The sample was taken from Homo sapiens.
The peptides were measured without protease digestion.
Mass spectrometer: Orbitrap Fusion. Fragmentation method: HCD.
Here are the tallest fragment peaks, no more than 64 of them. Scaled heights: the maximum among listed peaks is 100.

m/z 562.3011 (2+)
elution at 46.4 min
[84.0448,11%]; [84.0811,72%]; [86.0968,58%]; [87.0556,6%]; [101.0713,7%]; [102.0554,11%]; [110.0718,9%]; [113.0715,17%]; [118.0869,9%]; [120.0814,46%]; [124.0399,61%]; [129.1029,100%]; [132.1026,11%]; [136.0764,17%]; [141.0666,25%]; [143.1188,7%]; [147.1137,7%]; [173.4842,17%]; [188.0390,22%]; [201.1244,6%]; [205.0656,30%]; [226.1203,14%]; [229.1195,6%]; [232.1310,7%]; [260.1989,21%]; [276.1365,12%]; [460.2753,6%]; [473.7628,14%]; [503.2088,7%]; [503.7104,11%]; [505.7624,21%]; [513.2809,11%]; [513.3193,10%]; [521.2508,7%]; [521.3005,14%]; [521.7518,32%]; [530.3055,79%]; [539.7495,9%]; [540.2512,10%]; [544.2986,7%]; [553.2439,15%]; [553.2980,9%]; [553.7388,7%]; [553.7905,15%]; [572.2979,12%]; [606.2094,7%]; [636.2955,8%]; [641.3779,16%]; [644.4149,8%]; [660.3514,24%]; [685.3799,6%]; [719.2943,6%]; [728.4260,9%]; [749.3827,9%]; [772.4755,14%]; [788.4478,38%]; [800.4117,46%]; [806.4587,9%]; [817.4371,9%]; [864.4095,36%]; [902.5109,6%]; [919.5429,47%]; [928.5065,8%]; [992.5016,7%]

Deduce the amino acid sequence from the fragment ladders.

The precursor, m/z 562.3011 with charge state 2+, has neutral mass 1122.588 Da.

Stepping through the y ions from the C-terminus, beginning from water plus a proton (19.018):
y1 132.1026: +113.0848 = L/I
y2 260.1989: +128.0963 = K
y ion 644.4149: +384.2160 = a gap, not read here
y ion 772.4755: +128.0606 = Q
y ion 919.5429: +147.0674 = F
From the last y ion to the whole peptide (MH+): 204.05 = perhaps C + T, or G + M(+15.99) (order unknown)

Starting from a proton (1.007), the b series reads from the N-terminus:
b2 205.0656: +204.0583 = perhaps C + T, or G + M(+15.99) (order unknown)
b ion 636.2955: +431.2299 = a gap, not read here
b ion 749.3827: +113.0872 = L/I
b ion 864.4095: +115.0268 = D
b ion 992.5016: +128.0921 = K
Last b ion to whole peptide (MH+, less water): 113.08 = L/I

Joining the ladders at b 636.2955 and y 644.4149: 156.11 = R

That gives <gap 204.0583>FQRLDKL; these steps do not settle the rest. Read L as L or I.

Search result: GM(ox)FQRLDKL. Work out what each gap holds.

Gap 204.0583 -> GM(ox) (204.057)
The whole peptide comes to 1122.586 Da, against 1122.588 measured.

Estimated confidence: 99%
Peak assignments:
- 530.3055: parent-CH4SO²⁺
- 84.0811: imm(K-NH3)
- 86.0968: imm(L/I)
- 919.5429: y7
- 120.0814: imm(F)
- 800.4117: b7-CH4SO
- 864.4095: b7
- 205.0656: b2
- 141.0666: b2-CH4SO
- 260.1989: y2
- 553.7905: parent-NH3²⁺
- 772.4755: y6
- 572.2979: b5-CH4SO
- 132.1026: y1
- 513.2809: internal-QRLD
- 84.0448: imm(Q-NH3)
- 513.3193: internal-RLDK
- 553.2980: parent-H2O²⁺
- 749.3827: b6
- 644.4149: y5
- 636.2955: b5
- 928.5065: b8-CH4SO
- 101.0713: imm(Q)
- 992.5016: b8
- 460.2753: y7²⁺
- 902.5109: y7-NH3
- 685.3799: b6-CH4SO